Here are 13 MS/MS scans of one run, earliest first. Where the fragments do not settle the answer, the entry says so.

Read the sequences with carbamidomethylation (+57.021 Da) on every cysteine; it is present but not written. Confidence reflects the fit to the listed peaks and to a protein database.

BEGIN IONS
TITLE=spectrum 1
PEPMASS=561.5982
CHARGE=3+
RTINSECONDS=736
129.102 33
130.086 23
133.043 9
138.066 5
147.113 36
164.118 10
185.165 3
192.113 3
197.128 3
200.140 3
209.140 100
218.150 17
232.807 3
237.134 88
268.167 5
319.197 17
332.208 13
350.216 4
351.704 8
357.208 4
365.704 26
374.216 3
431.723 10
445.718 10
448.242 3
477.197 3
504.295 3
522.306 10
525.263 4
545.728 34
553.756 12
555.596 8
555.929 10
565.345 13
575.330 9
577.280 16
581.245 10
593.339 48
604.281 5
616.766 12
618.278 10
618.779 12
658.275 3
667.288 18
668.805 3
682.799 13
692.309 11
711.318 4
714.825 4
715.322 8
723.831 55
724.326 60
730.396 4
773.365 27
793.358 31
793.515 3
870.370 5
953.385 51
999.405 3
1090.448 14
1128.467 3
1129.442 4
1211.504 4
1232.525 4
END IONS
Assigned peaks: nothing assigned
Possible identities: none found

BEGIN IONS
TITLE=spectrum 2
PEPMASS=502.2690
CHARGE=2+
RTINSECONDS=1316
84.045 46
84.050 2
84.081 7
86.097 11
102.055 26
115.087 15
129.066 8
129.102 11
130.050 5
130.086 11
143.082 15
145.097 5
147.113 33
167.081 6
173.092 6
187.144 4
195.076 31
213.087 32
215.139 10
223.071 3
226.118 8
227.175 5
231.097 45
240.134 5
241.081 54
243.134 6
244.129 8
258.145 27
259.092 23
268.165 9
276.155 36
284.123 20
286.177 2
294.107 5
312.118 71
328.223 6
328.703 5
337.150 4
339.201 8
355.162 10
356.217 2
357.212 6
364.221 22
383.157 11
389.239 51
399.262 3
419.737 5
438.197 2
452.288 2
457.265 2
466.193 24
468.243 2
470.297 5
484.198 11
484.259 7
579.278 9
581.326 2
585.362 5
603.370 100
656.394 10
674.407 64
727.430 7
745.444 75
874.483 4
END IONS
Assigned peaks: 84.045 Imm-E-H2O | 84.081 Imm-K-NH3 | 86.097 Imm-L/I | 102.055 Imm-E | 129.102 y1-H2O | 130.086 y1-NH3 | 147.113 y1 | 240.134 b2-H2O | 258.145 b2 | 276.155 y2 | 339.201 b3-H2O | 357.212 b3 | 452.288 b4-H2O | 470.297 b4 | 581.326 b5-H2O
Possible identities:
1. KEVLEEEK [55%]
2. EEVLSGIEK [15%]
Another sequence also explains some of the peaks.

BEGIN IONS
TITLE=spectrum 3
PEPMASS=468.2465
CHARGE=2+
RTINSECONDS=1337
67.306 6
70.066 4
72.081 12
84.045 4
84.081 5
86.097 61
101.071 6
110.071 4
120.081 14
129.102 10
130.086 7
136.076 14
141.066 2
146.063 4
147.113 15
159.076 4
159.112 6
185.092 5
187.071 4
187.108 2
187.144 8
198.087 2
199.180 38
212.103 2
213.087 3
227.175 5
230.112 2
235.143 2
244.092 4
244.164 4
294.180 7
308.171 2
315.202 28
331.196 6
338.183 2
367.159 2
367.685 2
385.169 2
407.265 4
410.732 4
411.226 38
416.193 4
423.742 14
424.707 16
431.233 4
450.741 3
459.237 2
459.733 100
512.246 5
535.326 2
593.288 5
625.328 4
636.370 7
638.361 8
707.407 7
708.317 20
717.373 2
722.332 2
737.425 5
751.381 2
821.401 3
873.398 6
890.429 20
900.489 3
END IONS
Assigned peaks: nothing assigned
Possible identities: unidentified

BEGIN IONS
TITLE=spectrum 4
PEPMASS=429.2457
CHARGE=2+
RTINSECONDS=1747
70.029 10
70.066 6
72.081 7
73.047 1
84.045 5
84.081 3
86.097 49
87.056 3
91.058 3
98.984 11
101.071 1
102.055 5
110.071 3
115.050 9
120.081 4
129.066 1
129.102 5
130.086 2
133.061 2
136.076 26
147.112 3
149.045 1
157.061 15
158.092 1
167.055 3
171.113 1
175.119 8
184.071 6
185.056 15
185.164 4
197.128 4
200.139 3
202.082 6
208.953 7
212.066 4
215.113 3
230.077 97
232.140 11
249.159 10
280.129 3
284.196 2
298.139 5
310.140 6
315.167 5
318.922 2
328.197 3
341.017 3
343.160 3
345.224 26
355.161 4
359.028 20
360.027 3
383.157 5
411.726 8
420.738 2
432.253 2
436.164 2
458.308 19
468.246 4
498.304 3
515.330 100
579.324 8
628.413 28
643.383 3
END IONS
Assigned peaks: nothing assigned
Possible identities: none found

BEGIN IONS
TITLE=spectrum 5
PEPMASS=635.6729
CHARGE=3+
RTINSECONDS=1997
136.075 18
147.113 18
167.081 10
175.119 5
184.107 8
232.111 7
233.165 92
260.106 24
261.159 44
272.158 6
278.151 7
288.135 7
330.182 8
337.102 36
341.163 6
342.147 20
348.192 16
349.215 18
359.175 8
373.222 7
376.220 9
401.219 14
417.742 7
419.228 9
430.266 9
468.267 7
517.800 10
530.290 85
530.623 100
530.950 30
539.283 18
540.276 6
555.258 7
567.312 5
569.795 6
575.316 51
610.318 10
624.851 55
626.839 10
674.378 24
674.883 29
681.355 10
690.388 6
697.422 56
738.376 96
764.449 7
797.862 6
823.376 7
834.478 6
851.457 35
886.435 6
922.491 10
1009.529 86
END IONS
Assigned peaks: nothing assigned
Possible identities: unknown

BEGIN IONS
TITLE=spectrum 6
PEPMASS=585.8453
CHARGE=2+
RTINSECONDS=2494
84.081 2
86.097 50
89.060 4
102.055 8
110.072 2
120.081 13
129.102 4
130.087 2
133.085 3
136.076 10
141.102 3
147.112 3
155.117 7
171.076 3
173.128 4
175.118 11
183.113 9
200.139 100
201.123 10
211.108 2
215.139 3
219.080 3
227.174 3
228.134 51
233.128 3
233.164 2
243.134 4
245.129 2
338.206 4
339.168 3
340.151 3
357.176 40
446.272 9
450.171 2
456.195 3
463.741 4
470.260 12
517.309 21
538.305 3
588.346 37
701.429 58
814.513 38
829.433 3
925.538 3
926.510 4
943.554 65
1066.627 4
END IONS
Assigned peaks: nothing assigned
Possible identities: unassigned

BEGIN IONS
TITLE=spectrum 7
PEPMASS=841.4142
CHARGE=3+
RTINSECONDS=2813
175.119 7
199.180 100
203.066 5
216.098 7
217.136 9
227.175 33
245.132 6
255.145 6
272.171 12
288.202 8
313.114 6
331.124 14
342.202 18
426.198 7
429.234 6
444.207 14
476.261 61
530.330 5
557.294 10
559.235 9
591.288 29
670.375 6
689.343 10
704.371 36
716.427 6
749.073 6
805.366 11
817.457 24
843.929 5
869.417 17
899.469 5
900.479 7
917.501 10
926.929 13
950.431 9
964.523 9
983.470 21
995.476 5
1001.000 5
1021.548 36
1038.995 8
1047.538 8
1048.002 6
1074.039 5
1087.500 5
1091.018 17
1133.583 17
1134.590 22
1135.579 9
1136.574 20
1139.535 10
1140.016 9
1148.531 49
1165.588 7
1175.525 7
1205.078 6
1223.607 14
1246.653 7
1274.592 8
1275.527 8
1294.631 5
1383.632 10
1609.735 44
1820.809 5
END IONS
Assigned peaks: nothing assigned
Possible identities: unassigned

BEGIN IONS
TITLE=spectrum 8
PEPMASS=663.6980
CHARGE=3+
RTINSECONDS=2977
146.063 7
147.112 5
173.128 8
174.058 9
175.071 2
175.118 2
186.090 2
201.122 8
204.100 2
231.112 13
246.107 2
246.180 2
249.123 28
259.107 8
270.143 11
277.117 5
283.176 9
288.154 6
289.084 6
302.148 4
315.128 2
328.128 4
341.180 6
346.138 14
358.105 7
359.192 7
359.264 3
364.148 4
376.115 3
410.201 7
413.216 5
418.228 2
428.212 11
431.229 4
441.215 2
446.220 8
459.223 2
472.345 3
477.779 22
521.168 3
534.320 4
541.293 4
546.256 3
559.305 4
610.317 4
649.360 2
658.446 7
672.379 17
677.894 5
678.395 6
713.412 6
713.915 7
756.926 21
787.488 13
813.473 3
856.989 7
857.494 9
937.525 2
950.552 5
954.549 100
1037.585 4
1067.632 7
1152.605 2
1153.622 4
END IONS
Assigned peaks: nothing assigned
Possible identities: no peptide assigned

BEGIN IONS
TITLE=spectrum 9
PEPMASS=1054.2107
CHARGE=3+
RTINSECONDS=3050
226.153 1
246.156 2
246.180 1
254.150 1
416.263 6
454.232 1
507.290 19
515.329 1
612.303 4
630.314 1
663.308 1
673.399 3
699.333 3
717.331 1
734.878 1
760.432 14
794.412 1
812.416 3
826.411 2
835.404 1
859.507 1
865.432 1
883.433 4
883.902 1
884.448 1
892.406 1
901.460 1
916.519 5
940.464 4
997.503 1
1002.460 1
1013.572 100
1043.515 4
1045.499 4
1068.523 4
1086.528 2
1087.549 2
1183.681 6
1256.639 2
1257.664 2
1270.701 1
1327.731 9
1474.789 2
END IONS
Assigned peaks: nothing assigned
Possible identities: none found

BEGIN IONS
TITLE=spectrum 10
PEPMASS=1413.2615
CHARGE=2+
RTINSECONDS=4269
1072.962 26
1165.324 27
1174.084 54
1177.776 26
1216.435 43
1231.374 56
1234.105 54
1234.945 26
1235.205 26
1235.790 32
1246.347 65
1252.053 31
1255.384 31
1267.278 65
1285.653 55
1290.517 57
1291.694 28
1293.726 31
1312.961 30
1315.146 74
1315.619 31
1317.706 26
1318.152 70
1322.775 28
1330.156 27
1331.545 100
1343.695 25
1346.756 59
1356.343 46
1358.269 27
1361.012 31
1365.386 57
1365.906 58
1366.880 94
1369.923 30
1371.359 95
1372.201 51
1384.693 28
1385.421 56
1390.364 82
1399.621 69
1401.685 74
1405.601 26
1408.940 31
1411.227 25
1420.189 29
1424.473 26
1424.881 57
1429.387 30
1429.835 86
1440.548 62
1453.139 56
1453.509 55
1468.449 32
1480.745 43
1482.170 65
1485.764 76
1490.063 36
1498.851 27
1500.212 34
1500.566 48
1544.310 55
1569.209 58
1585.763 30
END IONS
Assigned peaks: nothing assigned
Possible identities: unknown

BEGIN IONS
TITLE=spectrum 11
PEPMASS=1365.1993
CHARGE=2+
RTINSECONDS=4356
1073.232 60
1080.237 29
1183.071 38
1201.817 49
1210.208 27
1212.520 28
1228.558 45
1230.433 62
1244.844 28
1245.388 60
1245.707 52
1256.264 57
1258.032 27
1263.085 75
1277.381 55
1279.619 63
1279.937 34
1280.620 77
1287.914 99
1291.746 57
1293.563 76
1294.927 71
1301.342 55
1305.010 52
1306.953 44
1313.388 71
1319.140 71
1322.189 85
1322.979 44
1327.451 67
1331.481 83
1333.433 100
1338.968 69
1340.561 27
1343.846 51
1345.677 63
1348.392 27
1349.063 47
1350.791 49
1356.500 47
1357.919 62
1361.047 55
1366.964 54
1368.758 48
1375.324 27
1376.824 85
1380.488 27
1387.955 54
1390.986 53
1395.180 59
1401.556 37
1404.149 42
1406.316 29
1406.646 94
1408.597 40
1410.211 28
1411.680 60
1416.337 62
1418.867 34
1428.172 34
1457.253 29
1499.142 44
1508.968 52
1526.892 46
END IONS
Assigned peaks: nothing assigned
Possible identities: no confident match

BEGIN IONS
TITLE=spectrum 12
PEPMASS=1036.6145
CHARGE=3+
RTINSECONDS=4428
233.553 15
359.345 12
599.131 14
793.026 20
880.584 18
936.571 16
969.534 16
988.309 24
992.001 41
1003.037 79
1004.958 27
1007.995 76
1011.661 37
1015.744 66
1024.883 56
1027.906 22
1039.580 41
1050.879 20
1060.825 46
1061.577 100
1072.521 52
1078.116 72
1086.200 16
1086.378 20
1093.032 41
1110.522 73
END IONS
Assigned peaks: nothing assigned
Possible identities: no confident match

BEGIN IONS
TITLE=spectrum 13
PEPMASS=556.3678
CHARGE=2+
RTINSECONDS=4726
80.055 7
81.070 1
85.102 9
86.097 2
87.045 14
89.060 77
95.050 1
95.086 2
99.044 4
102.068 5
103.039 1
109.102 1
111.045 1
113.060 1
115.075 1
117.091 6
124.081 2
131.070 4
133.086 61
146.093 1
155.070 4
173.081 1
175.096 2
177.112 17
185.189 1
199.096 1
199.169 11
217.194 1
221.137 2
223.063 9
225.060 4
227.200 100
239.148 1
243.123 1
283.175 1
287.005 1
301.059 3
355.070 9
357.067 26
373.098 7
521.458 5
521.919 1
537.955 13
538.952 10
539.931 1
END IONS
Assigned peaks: nothing assigned
Possible identities: none found

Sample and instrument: This sample is of Nezara viridula origin. Sample conditions: material: salivary glands; sex and stage: mature female; extract: soluble protein extract, trypsin digest. Digestion of the proteins employed trypsin. The instrument was Q Exactive Plus.